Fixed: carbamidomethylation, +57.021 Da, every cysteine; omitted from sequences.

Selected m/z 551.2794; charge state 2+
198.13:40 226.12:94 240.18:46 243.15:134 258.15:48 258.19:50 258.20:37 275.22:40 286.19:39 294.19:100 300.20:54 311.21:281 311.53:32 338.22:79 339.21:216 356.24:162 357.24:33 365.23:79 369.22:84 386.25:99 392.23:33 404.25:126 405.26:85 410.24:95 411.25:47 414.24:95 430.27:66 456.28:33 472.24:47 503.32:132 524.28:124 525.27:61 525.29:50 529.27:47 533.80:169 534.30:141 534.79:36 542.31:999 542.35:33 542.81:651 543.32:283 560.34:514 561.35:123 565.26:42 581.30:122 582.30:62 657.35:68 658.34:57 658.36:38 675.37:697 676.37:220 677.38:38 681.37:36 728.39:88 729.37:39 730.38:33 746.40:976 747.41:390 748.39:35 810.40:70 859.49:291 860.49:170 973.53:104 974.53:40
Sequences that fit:
- QNIADGVEQK, 0.99
Formula: C45H76N14O18
Calculated monoisotopic mass: 1100.5462 Da
Mass error: -1.8 ppm
Matched intensity: 56%
Protein: Protein ZEO1 (ZEO1, Q08245)
Protein positions: 60-69
Species: Saccharomyces cerevisiae
Termini: one end was not made by the enzyme
Order not fixed by the main ion series: Q9-K10
Peak assignments:
m/z 746.40: y7+
m/z 675.37: y6+
m/z 560.34: y5+
m/z 747.41: y7+ isotope
m/z 859.49: y8+
m/z 676.37: y6+ isotope
m/z 339.21: b3-NH3+
m/z 860.49: y8+ isotope
m/z 356.24: b3+
m/z 243.15: b2+
m/z 503.32: y4+
m/z 404.25: y3+
m/z 524.28: b5-H2O+
m/z 561.35: y5+ isotope
m/z 581.30: b6-H2O+
m/z 973.53: y9+
m/z 386.25: y3-H2O+
m/z 410.24: b4-NH3+
m/z 226.12: b2-NH3+
m/z 728.39: y7-H2O+
m/z 810.40: b8-NH3+
m/z 657.35: y6-H2O+
m/z 430.27: y8++
m/z 258.19: y2-NH3+
m/z 275.22: y2+
m/z 974.53: y9+ isotope
m/z 681.37: b7-NH3+
m/z 357.24: b3+ isotope

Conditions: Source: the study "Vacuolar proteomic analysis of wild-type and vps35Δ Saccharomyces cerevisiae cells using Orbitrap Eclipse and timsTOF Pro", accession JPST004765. Material from Saccharomyces cerevisiae was analysed. Vacuoles isolated from stationary-phase yeast cells; label-free LC-MS/MS acquired on Orbitrap Eclipse and timsTOF Pro for cross-validation. Sample details: strain: BY4741; material: isolated vacuoles; genotype: vps35 deletion; time: stationary phase. Digestion was done with trypsin. The fragment scans are low resolution (about ±0.5 m/z).